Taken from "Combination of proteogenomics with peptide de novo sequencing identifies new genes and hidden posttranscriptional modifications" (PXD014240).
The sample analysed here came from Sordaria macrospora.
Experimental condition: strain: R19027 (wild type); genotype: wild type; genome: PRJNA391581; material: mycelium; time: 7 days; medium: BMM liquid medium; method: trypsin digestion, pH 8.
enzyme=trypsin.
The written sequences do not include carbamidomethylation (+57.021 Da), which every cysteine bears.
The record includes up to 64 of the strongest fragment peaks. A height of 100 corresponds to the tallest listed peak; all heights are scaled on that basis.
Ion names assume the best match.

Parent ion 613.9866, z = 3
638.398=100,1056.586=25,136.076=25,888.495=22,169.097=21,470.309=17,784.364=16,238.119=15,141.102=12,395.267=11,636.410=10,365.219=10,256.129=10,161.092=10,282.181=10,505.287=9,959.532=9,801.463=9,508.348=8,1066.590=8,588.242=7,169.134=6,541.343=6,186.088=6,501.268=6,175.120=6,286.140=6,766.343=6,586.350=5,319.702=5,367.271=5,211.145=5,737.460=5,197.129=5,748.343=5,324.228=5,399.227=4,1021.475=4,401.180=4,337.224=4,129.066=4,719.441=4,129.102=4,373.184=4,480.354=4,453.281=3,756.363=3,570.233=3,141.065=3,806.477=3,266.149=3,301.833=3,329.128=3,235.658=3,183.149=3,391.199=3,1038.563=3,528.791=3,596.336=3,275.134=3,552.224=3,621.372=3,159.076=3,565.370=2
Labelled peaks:
175.120: y1 +R
470.309: y4 +PVV
235.658: y4 2+
541.343: y5 +A
638.398: y6 +P
319.702: y6 2+
801.463: y7 +Y
888.495: y8 +S
959.532: y9 +A
1056.586: y10 +P
528.791: y10 2+
159.076: b2 +AS
588.242: b6
784.364: b8 +PV
453.281: y4-NH3
621.372: y6-NH3
1038.563: y10-H2O
141.065: b2-H2O
570.233: b6-H2O
1021.475: b11-H2O
141.102: int(PA-CO)
169.097: int(PA)
169.134: int(PV-CO)
197.129: int(PV)
238.119: int(PAS-H2O)
256.129: int(PAS)
266.149: int(PAP)
329.128: int(CPA)
365.219: int(PAPV)
136.076: Y immonium
Proposed sequence: ASTCPAPVPASYPAPVVR - almost certain
PTMs: only the fixed ones
Error: +1.7 ppm
Matched intensity: 67%
Bonds covered: 10 of 17
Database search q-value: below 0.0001
Organism: Sordaria macrospora
Order not fixed by the main ion series: A1-S2, T3-A6, P7-V8, P15-V17